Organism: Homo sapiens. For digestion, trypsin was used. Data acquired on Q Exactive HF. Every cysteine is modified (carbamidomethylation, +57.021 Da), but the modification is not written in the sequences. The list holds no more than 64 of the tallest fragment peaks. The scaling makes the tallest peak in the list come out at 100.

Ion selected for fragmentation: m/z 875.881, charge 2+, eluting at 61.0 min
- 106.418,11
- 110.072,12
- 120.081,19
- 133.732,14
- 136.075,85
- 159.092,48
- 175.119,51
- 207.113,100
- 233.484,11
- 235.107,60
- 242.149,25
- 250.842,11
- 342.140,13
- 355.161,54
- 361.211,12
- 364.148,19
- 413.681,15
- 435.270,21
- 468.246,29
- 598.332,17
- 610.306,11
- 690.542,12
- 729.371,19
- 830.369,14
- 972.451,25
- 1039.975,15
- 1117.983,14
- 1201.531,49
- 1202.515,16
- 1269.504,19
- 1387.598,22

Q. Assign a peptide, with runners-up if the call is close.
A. AYEWNDNEMYLFR
Chance of being right: 99%
Not ruled out: -

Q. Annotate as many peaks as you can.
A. 120.081 [imm(F)], 136.075 [imm(Y)], 159.092 [imm(W)], 175.119 [y1], 207.113 [a2], 235.107 [b2], 364.148 [b3], 435.270 [y3], 598.332 [y4], 729.371 [y5], 972.451 [y7], 1201.531 [y9], 1387.598 [y10]

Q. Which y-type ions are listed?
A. y1, y3, y4, y5, y7, y9 and y10.

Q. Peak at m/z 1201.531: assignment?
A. The ion y9 accounts for m/z 1201.531: the last 9 residues (NDNEMYLFR), charge 1+.